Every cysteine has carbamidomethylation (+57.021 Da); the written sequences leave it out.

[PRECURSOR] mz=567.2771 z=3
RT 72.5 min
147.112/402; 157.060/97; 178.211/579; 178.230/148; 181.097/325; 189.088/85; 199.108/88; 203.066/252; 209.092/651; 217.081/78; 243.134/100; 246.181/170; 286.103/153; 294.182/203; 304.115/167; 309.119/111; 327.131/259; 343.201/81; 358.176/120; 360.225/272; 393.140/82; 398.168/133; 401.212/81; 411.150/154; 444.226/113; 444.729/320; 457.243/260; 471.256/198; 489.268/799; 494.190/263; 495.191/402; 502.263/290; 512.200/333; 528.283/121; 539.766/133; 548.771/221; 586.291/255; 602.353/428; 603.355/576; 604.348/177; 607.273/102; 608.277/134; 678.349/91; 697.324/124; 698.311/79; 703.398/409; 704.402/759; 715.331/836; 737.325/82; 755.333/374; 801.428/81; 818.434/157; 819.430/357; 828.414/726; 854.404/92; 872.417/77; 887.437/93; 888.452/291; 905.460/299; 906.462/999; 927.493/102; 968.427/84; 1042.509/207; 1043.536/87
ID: ESQAK[GG]DVIEEYFK
Conf.: near certain
Mods: a diglycine remnant of ubiquitin on K5 | Monoisotopic mass: 1698.8101 Da | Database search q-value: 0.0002 | Source protein: Small ribosomal subunit protein eS12 (RPS12, P25398) | Protein positions: 117-129
Fragment annotation: 147.112 is y1, 294.182 is y2, 457.243 is y3, 586.291 is y4, 715.331 is y5, 828.414 is y6, 927.493 is y7, 1042.509 is y8, 678.349 is y10^2, 217.081 is b2, 872.417 is b7, 697.324 is y5-18, 698.311 is y5-17, 327.131 is b3-18, 398.168 is b4-18, 755.333 is b6-18, 854.404 is b7-18, 548.771 is b9-18^2, 189.088 is a2, 528.283 is AK[GG]DV internal

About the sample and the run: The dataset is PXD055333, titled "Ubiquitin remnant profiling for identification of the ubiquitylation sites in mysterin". Sampled organism(s): Homo sapiens. Conditions of this sample: strain: HEK293T; material: cells; genotype: mysterin wild type overexpression; extract: K-ε-GG ubiquitin remnant peptide enrichment. Protease used: trypsin. Acquisition: HCD on Orbitrap Fusion Lumos.